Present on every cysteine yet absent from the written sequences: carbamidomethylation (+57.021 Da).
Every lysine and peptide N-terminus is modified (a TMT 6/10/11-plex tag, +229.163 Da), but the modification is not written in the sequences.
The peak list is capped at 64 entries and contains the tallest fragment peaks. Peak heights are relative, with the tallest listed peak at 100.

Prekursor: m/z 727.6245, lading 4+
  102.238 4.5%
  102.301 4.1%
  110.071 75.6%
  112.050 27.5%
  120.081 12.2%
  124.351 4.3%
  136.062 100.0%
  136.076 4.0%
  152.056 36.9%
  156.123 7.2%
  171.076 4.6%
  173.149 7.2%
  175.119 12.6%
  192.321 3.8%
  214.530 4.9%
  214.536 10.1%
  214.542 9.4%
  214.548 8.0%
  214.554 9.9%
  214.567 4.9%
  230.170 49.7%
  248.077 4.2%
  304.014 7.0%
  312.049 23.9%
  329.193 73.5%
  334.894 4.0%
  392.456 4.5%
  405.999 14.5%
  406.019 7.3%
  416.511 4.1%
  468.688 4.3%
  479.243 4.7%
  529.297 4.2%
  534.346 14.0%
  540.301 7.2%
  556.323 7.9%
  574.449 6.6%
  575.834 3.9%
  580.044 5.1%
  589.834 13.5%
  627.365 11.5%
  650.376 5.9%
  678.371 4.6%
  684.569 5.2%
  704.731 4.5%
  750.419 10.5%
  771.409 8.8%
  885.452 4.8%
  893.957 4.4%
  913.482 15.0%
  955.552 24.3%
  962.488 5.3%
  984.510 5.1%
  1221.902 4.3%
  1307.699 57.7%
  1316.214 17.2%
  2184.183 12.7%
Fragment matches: 534.346 is y3 +TGK | 750.419 is y5 +TD | 913.482 is y6 +Y | 984.510 is y7 +A | 540.301 is b6 2+ | 589.834 is b7 2+ +V | 1307.699 is b8 +E | 771.409 is b10 2+ +FS | 893.957 is b13 2+ +TSG | 962.488 is b14 2+ +H | 885.452 is b13-NH3 2+ | 110.071 is imm H | 120.081 is imm F | 136.076 is imm Y | 230.170 is whole tag
Assignment: TKSCSGVEFSTSGHAYTDTGK 0.90
Modifications: only the fixed ones
Calculated monoisotopic mass: 2906.4689 Da
Share of listed intensity explained: 35%
Protein match: Non-selective voltage-gated ion channel VDAC3 (VDAC3, Q9Y277)
Taxon: Homo sapiens
Order taken from the database: T1-G6, F9-S10, T11-G13, T17-D18, T19-K21

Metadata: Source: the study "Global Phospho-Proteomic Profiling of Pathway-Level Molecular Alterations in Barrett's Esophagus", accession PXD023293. Source organism: Homo sapiens. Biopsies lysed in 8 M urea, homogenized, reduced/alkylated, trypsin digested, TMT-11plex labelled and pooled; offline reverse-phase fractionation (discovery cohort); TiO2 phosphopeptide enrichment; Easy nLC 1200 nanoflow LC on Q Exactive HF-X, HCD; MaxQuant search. Recorded for this sample: material: esophageal biopsy; multiplexed: Barrett's esophagus, paired adjacent normal and non-Barrett's control biopsies. Proteolysis was carried out with trypsin. Analysis was carried out on Q Exactive HF-X. Charge deconvolution was applied to those fragments whose charge was readable.